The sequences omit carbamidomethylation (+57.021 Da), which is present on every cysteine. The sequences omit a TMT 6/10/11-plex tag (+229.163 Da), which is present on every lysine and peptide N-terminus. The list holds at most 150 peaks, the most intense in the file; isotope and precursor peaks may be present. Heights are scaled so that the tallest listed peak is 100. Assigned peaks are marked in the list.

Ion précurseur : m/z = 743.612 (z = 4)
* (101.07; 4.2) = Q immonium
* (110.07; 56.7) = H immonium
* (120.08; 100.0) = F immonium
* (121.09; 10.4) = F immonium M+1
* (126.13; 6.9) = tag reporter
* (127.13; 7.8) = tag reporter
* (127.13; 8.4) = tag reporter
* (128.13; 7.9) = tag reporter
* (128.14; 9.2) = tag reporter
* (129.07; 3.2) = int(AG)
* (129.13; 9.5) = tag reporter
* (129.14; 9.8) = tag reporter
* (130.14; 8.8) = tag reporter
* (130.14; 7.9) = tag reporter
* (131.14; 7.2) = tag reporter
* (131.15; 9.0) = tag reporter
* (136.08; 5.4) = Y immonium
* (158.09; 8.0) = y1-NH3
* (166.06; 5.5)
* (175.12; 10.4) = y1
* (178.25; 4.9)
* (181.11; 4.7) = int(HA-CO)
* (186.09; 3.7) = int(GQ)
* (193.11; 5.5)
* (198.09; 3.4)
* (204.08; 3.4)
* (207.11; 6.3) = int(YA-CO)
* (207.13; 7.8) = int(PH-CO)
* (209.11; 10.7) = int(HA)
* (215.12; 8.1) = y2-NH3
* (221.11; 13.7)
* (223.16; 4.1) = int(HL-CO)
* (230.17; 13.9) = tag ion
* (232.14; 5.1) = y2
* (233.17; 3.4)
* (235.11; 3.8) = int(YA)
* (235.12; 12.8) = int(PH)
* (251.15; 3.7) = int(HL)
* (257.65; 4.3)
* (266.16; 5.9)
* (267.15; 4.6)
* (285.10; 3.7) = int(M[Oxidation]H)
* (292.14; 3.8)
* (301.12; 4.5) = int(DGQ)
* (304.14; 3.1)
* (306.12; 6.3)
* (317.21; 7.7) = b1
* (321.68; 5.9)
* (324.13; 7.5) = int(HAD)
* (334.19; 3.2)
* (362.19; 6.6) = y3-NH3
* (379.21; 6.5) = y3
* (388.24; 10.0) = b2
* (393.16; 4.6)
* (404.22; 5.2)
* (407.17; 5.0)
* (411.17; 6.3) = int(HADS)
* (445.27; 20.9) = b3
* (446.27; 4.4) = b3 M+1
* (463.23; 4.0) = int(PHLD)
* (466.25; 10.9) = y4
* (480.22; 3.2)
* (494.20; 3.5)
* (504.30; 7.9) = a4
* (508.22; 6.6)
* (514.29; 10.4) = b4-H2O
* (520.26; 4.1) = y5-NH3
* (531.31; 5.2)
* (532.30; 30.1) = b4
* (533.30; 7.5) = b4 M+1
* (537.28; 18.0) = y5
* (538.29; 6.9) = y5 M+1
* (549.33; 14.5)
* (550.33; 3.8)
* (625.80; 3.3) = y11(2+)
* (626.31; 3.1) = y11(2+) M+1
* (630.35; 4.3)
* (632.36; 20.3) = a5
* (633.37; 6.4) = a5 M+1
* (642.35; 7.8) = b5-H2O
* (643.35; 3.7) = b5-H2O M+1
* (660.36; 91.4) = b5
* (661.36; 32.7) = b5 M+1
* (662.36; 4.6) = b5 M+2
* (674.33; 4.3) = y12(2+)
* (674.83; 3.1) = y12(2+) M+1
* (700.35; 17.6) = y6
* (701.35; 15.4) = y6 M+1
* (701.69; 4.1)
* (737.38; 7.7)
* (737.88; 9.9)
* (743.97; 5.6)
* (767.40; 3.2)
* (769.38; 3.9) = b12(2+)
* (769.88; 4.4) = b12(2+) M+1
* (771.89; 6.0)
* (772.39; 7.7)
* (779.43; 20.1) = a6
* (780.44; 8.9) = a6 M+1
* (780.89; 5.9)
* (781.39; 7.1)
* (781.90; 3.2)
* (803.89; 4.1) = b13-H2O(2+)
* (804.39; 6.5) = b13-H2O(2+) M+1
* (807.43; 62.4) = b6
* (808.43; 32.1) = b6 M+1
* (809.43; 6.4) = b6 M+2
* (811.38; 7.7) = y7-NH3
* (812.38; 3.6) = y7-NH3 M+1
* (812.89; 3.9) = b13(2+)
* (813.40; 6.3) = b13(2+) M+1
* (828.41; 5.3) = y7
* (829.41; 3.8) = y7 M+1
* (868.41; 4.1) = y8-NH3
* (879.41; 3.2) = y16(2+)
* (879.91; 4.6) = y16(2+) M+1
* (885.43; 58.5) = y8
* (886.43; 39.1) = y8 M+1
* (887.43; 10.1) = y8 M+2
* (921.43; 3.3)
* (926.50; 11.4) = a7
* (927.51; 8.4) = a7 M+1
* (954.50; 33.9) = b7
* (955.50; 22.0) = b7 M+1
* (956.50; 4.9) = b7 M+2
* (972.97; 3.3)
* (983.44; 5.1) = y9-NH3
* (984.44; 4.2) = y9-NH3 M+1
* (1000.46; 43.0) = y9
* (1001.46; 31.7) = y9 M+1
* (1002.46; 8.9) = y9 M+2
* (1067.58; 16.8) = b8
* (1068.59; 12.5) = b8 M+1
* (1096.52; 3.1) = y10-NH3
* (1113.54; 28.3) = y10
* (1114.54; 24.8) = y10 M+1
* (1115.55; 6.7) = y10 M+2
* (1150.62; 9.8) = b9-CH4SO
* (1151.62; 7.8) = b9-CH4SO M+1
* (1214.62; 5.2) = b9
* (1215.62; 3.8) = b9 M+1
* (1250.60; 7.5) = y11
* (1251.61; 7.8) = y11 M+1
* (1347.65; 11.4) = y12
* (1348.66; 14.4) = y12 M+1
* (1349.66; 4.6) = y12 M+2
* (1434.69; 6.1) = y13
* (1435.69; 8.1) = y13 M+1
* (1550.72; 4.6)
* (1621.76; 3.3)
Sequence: SAGSQFFLM[Oxidation]HADSPHLDGQYASFGR
Confidence in the match: very strong
Mods: oxidation on M9
Elemental formula: C129[13C]4H192N35[15N]O40S
Calculated mass: 2970.3922 Da
Share of listed intensity explained: 87%
Bonds covered: 22 of 24
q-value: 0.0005
From protein: Peptidyl-prolyl cis-trans isomerase (Dhaf_2997, B8FYU7)
Position in protein: 109-133
Taxon: Desulfitobacterium hafniense
Residues the ladder does not order: H10-D12

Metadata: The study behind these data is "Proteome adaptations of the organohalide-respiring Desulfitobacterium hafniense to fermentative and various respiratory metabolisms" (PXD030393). Source organism: Desulfitobacterium hafniense DCB-2. Sample conditions: strain: DCB-2; material: cells; extract: OFF-Gel peptide fraction; fraction: 07. The peptides come from proteins digested with trypsin. Measured on Orbitrap Fusion Lumos (HCD).